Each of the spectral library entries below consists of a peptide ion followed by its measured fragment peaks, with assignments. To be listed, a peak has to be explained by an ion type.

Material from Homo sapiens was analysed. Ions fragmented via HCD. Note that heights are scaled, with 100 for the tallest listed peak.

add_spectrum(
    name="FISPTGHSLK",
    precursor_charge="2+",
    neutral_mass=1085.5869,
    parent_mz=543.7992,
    Mz=[110.071,120.081,129.102,130.086,147.112,157.097,173.128,185.091,201.123,233.164,260.196,261.159,347.228,348.193,370.208,393.189,413.724,480.218,484.284,541.309,593.303,642.357,721.401,739.408,808.425,826.439,939.530],
    rel_int=[8,77,22,10,19,13,3,4,6,100,4,24,6,5,18,3,9,9,5,11,4,13,3,28,9,54,3],
    label=["imm H","imm F","y1-H2O","y1-NH3","y1","int SP-CO","int IS-CO","int SP","int IS","a2","y2","b2","y3","b3","y7²⁺","int PTGH","y8²⁺","int PTGHS","y4","y5","int PTGHSL","y6","y7-H2O","y7","y8-H2O","y8","y9"]
)
Estimated confidence: confident, 99%

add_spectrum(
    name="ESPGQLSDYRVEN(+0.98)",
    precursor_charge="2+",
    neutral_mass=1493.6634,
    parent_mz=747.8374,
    Mz=[101.071,102.055,136.076,155.081,173.129,189.087,199.072,201.123,217.082,229.119,245.077,283.140,296.123,370.172,396.224,481.205,518.258,553.759,594.289,598.284,630.796,631.289,639.801,681.320,683.319,796.349,883.379,996.464,1107.500,1124.522,1181.546,1278.598],
    rel_int=[10,7,19,10,9,9,8,15,8,6,5,65,4,7,13,6,8,8,4,8,10,20,100,44,5,15,73,47,6,11,29,17],
    label=["imm Q","a1","imm Y","int PG","int LS-CO","a2","b2-H2O","int LS","b2","int VE","y2-H2O","int PGQ","b3-H2O","int SPGQ","int PGQL","b5-H2O","y4","y9-H2O²⁺","b6-H2O","int PGQLSD","y11-H2O²⁺","y11-NH3²⁺","y11²⁺","y5","y12²⁺","y6","y7","y8","y9-NH3","y9","y10","y11"]
)
Estimated confidence: confident, 99%

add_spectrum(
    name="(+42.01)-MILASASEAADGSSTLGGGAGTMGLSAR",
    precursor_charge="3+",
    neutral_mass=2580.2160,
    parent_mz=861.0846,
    Mz=[159.077,175.120,199.181,217.083,227.176,246.157,254.151,259.148,272.161,287.143,288.119,298.214,333.189,359.158,372.233,400.228,446.274,471.266,503.296,540.287,558.297,611.324,629.335,634.337,698.358,716.368,735.385,774.394,792.406,827.406,863.444,916.449,920.464,977.486,987.478,1016.493,1034.509,1129.585,1147.594,1248.643,1335.671,1422.702,1479.727,1594.764],
    rel_int=[2,7,2,3,4,6,3,2,3,86,5,3,22,2,7,85,6,50,26,22,9,27,5,15,5,4,11,2,46,5,13,5,19,35,3,6,100,3,21,10,10,3,7,4],
    label=["int AS","y1","int IL-CO","int SE","int IL","y2","int LAS-H2O","a2","int LAS","b2","int ASE","int ILA","y3","int ASEA","a3","b3","y4","b4","y5","b5-H2O","b5","b6-H2O","b6","y6","b7-H2O","b7","y7","y8-H2O","y8","b8-H2O","y9","b9","y10","y11","b10","y12-H2O","y12","y13-H2O","y13","y14","y15","y16","y17","y18"]
)
Estimated confidence: confident, 99%

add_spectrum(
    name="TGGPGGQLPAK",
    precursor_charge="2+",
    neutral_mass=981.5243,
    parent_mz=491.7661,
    Mz=[127.086,129.101,130.085,131.080,141.101,147.112,155.080,158.091,159.075,169.095,186.086,198.086,200.138,212.101,216.096,218.148,243.107,269.122,297.189,315.200,340.159,352.159,356.190,384.221,412.729,428.283,453.243,556.343,613.362,670.382,767.437,824.455,881.473],
    rel_int=[28,31,15,17,5,36,22,5,37,8,6,7,5,12,15,17,8,7,6,100,21,5,9,89,5,15,20,6,17,91,26,13,15],
    label=["int GP-CO","y1-H2O","y1-NH3","a2","int PA-CO","y1","int GP","int GQ-CO","b2","int PA","int GQ","b3-H2O","y2-H2O","int GGP","b3","y2","int GGQ","int GGPG","y3-H2O","y3","int PGGQ","b5-H2O","int GGQL","y8²⁺","y9²⁺","y4","int PGGQL","y5","y6","y7","y8","y9","y10"]
)
Estimated confidence: confident, 99%

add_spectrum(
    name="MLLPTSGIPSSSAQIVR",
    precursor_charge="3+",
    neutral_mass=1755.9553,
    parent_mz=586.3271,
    Mz=[157.097,167.082,175.120,185.093,199.109,217.137,242.151,245.132,272.124,274.189,343.159,358.217,371.717,387.272,456.247,463.755,472.762,515.333,558.252,672.376,673.398,682.364,700.366,760.433,795.451,813.458,829.452,847.464,910.501,926.504,927.493,944.516,1114.634],
    rel_int=[10,3,13,12,5,37,3,32,2,5,21,4,2,6,20,3,57,12,3,5,22,6,19,37,5,16,3,47,4,13,6,100,3],
    label=["int PS-CO","int PS-H2O","y1","int PS","int PT","a2","int QI","b2","int PSS","y2","int PTSG","b3","y7-H2O²⁺","y3","int PTSGI","y9-H2O²⁺","y9²⁺","y4","int PSSSAQ","a7","y6","b7-H2O","b7","y7","b8-H2O","b8","y8-H2O","y8","b9","y9-H2O","y9-NH3","y9","y11"]
)
Estimated confidence: confident, 99%